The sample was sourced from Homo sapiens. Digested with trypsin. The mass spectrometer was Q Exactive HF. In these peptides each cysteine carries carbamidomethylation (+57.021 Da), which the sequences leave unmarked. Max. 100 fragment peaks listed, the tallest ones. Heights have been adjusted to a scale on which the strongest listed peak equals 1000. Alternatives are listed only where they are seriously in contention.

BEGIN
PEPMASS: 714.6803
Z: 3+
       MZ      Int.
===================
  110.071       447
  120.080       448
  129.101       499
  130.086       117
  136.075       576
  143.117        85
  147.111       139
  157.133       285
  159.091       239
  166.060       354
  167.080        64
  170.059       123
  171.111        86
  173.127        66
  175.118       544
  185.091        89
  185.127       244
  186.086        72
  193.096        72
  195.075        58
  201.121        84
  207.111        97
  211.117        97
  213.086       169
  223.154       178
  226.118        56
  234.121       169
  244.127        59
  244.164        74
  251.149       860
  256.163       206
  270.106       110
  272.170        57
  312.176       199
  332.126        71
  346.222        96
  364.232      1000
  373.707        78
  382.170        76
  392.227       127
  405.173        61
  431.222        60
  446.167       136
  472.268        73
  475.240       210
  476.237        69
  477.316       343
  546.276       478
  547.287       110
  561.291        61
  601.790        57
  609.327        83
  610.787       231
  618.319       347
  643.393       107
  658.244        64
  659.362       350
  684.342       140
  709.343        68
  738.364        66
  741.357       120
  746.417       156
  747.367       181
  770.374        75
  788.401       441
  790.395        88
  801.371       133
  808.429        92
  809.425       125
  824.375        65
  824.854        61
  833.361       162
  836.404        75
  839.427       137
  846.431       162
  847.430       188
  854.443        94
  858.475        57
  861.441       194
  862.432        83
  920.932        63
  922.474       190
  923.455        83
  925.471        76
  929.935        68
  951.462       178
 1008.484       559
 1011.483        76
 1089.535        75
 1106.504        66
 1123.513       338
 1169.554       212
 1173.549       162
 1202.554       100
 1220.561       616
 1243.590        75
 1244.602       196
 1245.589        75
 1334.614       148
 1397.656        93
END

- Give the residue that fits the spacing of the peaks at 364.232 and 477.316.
  Observed difference: 113.084. Matching residue: leucine or isoleucine (L/I). Residue mass: 113.084.

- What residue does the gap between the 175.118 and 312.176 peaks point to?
  Spacing 137.058 -> histidine (H), residue mass 137.059.

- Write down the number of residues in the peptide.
  Residues: 18.

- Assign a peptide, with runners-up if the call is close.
  1. IHLLPSM[Oxidation]NPDGYEIAYHR: probable, 90%

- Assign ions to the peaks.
  imm H 110.07 | imm Y 136.08 | int IA-CO 157.13 | int PS-H2O 167.08 | y1 175.12 | int PS 185.09 | int IA 185.13 | int PD 213.09 | a2 223.15 | b2 251.15 | int PDG 270.11 | y2 312.18 | int PSM[Oxidation] 332.13 | b3-H2O 346.22 | b3 364.23 | int PSM[Oxidation]N 446.17 | y3 475.24 | y7++ 476.24 | b4 477.32 | y4 546.28 | y10++ 610.79 | b6-H2O 643.39 | int PSM[Oxidation]NPD 658.24 | y5 659.36 | y6 788.40 | y14-CH4SO++ 801.37 | b7 808.43 | y14-NH3++ 824.85 | y14++ 833.36 | b8-CH4SO 858.48 | b8 922.47 | y7 951.46 | y8 1008.48 | y9 1123.51 | y10-H2O 1202.55 | y10 1220.56 | y11 1334.61

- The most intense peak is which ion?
  m/z: 364.232 | Ion: b3 | Description: the first 3 residues (IHL), charge 1+

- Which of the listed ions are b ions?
  b2, b3, b4, b7 and b8.

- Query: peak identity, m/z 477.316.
  The peak at m/z 477.316 comes from b4, that is, the first 4 residues (IHLL), charge 1+.

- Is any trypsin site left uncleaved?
  Missed cleavages: none.